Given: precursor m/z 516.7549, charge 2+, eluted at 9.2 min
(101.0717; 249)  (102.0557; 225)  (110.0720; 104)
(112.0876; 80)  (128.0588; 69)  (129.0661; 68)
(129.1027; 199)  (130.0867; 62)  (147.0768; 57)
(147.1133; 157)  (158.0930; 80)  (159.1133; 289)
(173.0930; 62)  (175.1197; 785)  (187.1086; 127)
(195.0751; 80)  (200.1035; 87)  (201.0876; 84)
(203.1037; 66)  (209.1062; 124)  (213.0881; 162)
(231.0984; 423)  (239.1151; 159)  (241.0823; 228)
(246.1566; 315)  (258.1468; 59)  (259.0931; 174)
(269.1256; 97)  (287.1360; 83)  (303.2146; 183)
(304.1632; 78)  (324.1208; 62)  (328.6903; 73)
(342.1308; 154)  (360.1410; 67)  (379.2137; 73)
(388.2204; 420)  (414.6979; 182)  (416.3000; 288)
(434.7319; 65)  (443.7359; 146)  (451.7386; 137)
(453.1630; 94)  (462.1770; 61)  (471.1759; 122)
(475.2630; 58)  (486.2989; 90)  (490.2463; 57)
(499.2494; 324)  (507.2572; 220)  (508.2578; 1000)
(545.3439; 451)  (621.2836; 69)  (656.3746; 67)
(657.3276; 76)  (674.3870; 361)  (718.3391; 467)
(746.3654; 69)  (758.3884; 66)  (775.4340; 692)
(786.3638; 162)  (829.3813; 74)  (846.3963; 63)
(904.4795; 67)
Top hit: SVQPTSEER
Confidence: 99%
Also possible: -
Theoretical neutral mass: 1031.4884 Da; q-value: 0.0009; Protein: Septin-9 (SEPTIN9, Q9UHD8); Protein's organism: Homo sapiens
Interpreted peaks:
imm. Q	101.0717
imm. E	102.0557
imm. R-NH3	112.0876
y1-NH3	158.0930
a2	159.1133
y1	175.1197
b2	187.1086
y2-NH3	287.1360
y2	304.1632
y7-H2O²⁺	414.6979
y5	621.2836
y6	718.3391
y7	846.3963
Another precursor seems to contribute: EETEELKR, charge 2, m/z 517.26; its peaks: b2 259.0931, y2 303.2146, b3 360.1410, y3 416.3000, y4 545.3439, y5 674.3870, y6 775.4340, y7 904.4795

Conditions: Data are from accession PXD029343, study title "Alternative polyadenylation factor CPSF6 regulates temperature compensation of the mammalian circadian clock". Sample from Homo sapiens. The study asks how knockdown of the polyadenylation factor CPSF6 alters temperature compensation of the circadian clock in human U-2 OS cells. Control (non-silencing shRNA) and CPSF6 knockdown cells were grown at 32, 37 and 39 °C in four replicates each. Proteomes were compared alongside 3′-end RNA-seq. Recorded for this sample: strain: U-2 OS; material: cells. Cleavage enzyme: trypsin. Fragmentation: HCD; instrument: Q Exactive HF.